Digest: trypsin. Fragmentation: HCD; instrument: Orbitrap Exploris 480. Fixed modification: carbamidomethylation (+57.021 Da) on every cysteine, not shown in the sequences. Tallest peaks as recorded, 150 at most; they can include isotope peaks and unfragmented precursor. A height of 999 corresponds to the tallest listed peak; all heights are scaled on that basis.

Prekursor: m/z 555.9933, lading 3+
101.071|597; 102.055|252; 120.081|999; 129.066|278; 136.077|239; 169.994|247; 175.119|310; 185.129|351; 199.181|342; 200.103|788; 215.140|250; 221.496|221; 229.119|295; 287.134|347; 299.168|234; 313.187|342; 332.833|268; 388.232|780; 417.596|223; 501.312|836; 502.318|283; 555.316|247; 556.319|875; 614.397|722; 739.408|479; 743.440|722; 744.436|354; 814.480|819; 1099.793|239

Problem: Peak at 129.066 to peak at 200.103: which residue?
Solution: Gap: 71.037 | Match: alanine (A) | Residue mass: 71.037

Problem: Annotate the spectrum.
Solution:
175.119  y1
388.232  y3
501.312  y4
614.397  y5
743.440  y6
814.480  y7
129.066  b2
200.103  b3
313.187  b4
739.408  b8
101.071  a2
185.129  AL internal
299.168  ALN internal
102.055  E immonium
502.318  y4 13C

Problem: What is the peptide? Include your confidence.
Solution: GAALNAIQIAELLVNR
Probability: 0.99